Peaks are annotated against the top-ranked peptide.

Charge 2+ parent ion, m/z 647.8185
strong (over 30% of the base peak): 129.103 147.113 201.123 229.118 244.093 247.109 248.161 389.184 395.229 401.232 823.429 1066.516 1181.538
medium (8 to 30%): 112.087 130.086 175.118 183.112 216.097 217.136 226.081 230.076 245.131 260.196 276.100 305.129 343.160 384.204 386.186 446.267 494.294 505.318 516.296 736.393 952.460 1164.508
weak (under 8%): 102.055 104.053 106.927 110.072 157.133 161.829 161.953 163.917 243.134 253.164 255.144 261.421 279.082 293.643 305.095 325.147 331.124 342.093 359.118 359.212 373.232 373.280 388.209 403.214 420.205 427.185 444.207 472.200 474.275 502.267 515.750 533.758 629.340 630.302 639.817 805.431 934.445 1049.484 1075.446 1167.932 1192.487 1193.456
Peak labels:
Imm-E 102.055
y1-H2O 129.103
y1-NH3 130.086
y1 147.113
a2 201.123
internal NE-CO 216.097
internal NE-H2O 226.081
b2 229.118
internal DN 230.076
internal NE 244.093
y2 248.161
b3-H2O 325.147
internal NES 331.124
b3 343.160
internal DNE 359.118
y3 395.229
y7-H2O++ 403.214
a4 444.207
b4 472.200
y4 494.294
y9++ 533.758
y6 736.393
y7-H2O 805.431
y7 823.429
y8-H2O 934.445
y8 952.460
y9-NH3 1049.484
y9 1066.516
y10-NH3 1164.508
y10 1181.538
Best match: IDNESNQVFTK
P(correct): 99%
Other possibilities: -
Calculated mass: 1293.6201 Da | Error: +1.8 ppm | Share of listed intensity explained: 62% | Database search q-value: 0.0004 | Protein: Moesin/ezrin/radixin homolog 1 (PSYICH_LOCUS12471, A0A9P0D1A4)

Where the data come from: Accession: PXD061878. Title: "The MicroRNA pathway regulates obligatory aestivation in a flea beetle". Species: Psylliodes chrysocephalus. The sample: material: whole body, adult females (pool of 4). Digestion protease: trypsin. Run on Q Exactive, fragmented with HCD.